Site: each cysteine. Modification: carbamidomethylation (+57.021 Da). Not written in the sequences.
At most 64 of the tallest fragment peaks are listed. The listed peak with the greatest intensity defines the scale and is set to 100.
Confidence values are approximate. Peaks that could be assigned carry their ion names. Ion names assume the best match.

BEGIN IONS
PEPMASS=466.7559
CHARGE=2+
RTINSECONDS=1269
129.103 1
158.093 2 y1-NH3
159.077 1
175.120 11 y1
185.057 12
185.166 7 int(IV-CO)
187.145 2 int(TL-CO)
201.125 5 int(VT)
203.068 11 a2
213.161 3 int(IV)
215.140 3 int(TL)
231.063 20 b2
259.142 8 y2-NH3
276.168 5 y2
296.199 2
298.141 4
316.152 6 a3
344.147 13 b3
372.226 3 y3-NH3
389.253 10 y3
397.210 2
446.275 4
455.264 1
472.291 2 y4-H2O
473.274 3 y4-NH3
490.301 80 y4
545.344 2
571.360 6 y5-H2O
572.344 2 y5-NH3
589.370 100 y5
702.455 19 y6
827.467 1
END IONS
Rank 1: DDIVTLTR, 99%
Modified residues: none
Calculated mass: 931.4975 Da
Cleavages seen: 6 of 7
Measured neutral mass: 931.497 Da

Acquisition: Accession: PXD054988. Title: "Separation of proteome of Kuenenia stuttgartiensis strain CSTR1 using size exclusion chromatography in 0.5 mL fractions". The sample analysed here came from Candidatus Kuenenia stuttgartensis. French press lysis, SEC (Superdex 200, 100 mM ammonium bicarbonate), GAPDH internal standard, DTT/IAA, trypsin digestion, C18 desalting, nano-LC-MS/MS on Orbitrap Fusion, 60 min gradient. The sample: run type: fraction series; strain: CSTR1; material: cell extract; extract: size exclusion fraction F3 (0.5 mL); fraction: F3. Enzymatic digestion was performed using trypsin. Spectra were recorded on Orbitrap Fusion using HCD fragmentation.